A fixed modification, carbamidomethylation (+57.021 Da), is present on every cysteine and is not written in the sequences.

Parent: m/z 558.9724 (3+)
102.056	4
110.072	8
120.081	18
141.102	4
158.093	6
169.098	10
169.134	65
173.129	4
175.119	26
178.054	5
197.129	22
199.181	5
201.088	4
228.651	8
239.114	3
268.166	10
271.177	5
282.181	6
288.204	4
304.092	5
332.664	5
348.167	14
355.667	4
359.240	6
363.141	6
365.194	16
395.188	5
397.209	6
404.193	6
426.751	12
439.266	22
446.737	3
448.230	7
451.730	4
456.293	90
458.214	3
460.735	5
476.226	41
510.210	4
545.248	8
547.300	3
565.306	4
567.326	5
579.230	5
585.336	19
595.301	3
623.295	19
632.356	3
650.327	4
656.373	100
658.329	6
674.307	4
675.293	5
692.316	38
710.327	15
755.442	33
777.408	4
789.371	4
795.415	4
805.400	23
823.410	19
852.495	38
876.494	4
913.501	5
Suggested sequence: LD[Dehydrated]HQFSLPVAEPALR (high)
Error: +3.8 ppm | Explained intensity: 87% | Taxon: Homo sapiens
Fragment assignments:
mz,ion
102.056,immonium E
110.072,immonium H
120.081,immonium F
141.102,PA-CO internal
158.093,y1-NH3
169.098,PA internal
169.134,PV-CO internal
175.119,y1
197.129,PV internal
201.088,AE internal
228.651,y4 2+
268.166,PVA internal
271.177,y2-NH3
282.181,PAL internal
288.204,y2
348.167,b3
355.667,b6 2+
359.240,y3
363.141,D[Dehydrated]HQ internal
397.209,PVAE internal
426.751,y8 2+
439.266,y4-NH3
448.230,a4
451.730,b8-H2O 2+
456.293,y4
458.214,b4-H2O
460.735,b8 2+
476.226,b4
510.210,D[Dehydrated]HQF internal
567.326,y5-H2O
585.336,y5
595.301,a5
623.295,b5
650.327,b12-NH3 2+
656.373,y6
692.316,b6-H2O
710.327,b6
755.442,y7
795.415,a7
805.400,b7-H2O
823.410,b7
852.495,y8

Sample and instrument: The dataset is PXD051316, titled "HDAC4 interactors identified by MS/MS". The analysed material came from Homo sapiens. The sample: strain: SK-LMS-1; material: cell lysate; genotype: HDAC4-GFP expression; treatment: HDAC4-GFP pull-down (GFP-Trap beads); extract: immunoprecipitate, in-gel trypsin digest; method: nano LC-MS/MS, Top20 data-dependent acquisition. The sample was digested using trypsin. Fragmentation | HCD.